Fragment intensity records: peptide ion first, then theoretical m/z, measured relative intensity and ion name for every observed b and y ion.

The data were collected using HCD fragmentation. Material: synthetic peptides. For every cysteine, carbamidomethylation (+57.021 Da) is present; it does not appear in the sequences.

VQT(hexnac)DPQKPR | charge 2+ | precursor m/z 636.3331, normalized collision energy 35
228.134 0.15 b2+
272.172 0.08 y2+
313.193 0.07 y5++
400.267 0.03 y3+
625.378 1.00 y5+
740.405 0.04 y6+

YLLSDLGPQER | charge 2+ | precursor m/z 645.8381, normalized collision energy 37
175.119 0.22 y1+
277.155 0.73 b2+
304.162 0.05 y2+
390.239 0.04 b3+
451.222 0.01 y8++
529.273 0.26 y4+
586.294 0.72 y5+
592.298 0.02 b5+
699.378 1.00 y6+
814.405 0.33 y7+
901.437 0.92 y8+
1014.521 0.95 y9+
1127.605 0.07 y10+

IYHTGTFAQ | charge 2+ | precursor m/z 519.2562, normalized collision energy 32
147.076 1.00 y1+
218.114 0.22 y2+
414.214 0.48 b3+
572.283 0.11 b5+
673.330 0.45 b6+
820.399 0.54 b7+
891.436 0.55 b8+

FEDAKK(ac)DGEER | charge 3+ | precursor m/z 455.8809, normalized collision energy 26
175.119 0.04 y1+
277.118 0.14 b2+
304.162 0.09 y2+
388.183 0.02 y6++
392.145 0.03 b3+
433.204 0.01 y3+
452.230 0.15 y7++
487.749 0.30 y8++
490.226 0.12 y4+
545.262 1.00 y9++
605.253 0.17 y5+
609.784 0.55 y10++
775.358 0.19 y6+
903.453 0.03 y7+

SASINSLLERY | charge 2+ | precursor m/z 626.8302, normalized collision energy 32
159.076 0.26 b2+
182.081 0.02 y1+
246.108 0.28 b3+
338.182 0.11 y2+
359.193 0.02 b4+
467.225 0.16 y3+
473.235 0.01 b5+
560.267 0.02 b6+
580.309 0.33 y4+
693.393 0.19 y5+
780.425 0.42 y6+
894.468 1.00 y7+
1007.552 0.15 y8+
1094.584 0.26 y9+

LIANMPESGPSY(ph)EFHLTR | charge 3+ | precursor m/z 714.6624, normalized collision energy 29
175.119 0.05 y1+
227.175 0.16 b2+
276.167 0.04 y2+
298.213 0.04 b3+
389.251 0.05 y3+
412.255 0.07 b4+
526.310 0.03 y4+
543.296 0.06 b5+
615.271 0.08 y9++
643.782 0.07 y10++
673.378 0.02 y5+
687.298 0.16 y11++
800.346 1.00 y13++
802.421 0.03 y6+
865.866 0.12 y14++
922.887 0.05 y15++
958.406 0.18 y16++
1132.482 0.01 y8+
1229.535 0.09 y9+
1286.557 0.08 y10+
1373.589 0.07 y11+
1599.684 0.05 y13+